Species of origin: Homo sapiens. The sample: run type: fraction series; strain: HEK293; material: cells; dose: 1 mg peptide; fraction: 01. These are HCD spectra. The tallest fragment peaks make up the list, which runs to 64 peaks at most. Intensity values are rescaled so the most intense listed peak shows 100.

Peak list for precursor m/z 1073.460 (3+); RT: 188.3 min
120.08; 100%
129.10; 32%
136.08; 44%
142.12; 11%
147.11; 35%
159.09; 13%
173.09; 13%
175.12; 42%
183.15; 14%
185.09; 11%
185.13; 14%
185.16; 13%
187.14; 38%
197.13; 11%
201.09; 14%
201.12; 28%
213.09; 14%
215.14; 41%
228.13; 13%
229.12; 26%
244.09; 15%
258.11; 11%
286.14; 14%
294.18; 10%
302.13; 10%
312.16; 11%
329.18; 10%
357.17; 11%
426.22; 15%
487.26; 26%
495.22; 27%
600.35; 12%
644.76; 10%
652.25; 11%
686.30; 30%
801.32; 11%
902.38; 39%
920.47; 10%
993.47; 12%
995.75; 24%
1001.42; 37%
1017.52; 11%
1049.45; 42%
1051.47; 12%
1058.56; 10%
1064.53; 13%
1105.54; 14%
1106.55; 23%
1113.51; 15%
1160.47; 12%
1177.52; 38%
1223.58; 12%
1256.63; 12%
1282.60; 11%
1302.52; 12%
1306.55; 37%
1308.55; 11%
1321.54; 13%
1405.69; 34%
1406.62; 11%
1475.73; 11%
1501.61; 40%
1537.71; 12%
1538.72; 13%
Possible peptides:
#1 TPGC[+57.0215]EAEAETEAIC[+57.0215]FFVQQFTDMEHNR selected as M+1 (confidence 55%)
#2 TPGC[+57.0215]EAEAETEAIC[+57.0215]FFVQ[+0.9840]QFTDMEHNR (confidence 35%)
The extra dalton could be deamidation or an isotope peak.
Protein: Fatty acid synthase (FASN, P49327) | Protein's organism: Homo sapiens
Peak identities (top candidate): y1+ 175.12 | y3+ 426.22 | y5+ 686.30 | y6+ 801.32 | y7+ 902.38 | y8+ 1049.45 | y9+ 1177.52 | y9-NH3+ 1160.47 | y10-NH3++ 644.76 | b14-H2O+ 1501.61 | a3+ 228.13 | internal-AET 302.13 | immonium F 120.08